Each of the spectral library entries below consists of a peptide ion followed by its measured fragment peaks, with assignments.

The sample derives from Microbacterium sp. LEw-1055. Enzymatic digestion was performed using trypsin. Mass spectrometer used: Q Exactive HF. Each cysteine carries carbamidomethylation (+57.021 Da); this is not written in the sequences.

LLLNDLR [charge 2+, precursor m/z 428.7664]
86.097 | 100 "Imm-L/I"
288.203 | 36 "y2"
199.181 | 30 "a2"
630.359 | 12 "y5"
175.119 | 10 "y1"
143.118 | 9
72.081 | 9
227.175 | 8 "b2"
98.984 | 5
136.076 | 4
359.028 | 4
343.162 | 2 "internal LND"
70.066 | 2
158.092 | 2 "y1-NH3"
517.273 | 2 "y4"
171.113 | 2
129.103 | 1
183.113 | 1
271.179 | 1 "y2-NH3"
73.047 | 1
Confidence in the match: 95%

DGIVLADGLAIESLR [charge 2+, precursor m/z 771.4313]
286.140 | 100 "b3"
1157.647 | 63 "y11"
1044.565 | 58 "y10"
973.534 | 46 "y9"
858.503 | 26 "y8"
175.119 | 23 "y1"
1045.582 | 22
258.146 | 22 "a3"
185.164 | 21
638.320 | 18
198.909 | 18
375.236 | 16 "y3"
Confidence in the match: 99%

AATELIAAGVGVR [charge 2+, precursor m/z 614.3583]
86.097 | 100 "Imm-L/I"
629.373 | 88 "y7"
742.454 | 57 "y8"
175.119 | 34 "y1"
826.510 | 32
487.299 | 31 "y5"
855.539 | 31 "y9"
129.103 | 19
558.333 | 18 "y6"
231.097 | 17 "internal TE"
102.055 | 16 "Imm-E"
312.155 | 13
344.177 | 13
288.118 | 12
827.530 | 11
226.119 | 11 "b3-H2O"
284.122 | 11
143.082 | 10 "b2"
213.086 | 10 "internal TE-H2O"
163.941 | 9
Confidence in the match: 99%

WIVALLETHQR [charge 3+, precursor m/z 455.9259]
170.060 | 100
159.092 | 87 "Imm-W"
272.175 | 74 "a2"
255.148 | 70
175.120 | 44 "y1"
541.285 | 34 "y4"
157.134 | 31
171.112 | 29 "internal VA"
670.324 | 28 "y5"
200.144 | 24
143.118 | 24 "internal VA-CO"
185.165 | 24
132.081 | 23
967.515 | 23 "y8"
120.081 | 22
783.414 | 21 "y6"
303.181 | 17 "y2"
440.235 | 17 "y3"
130.065 | 16
119.203 | 15
Confidence in the match: 99%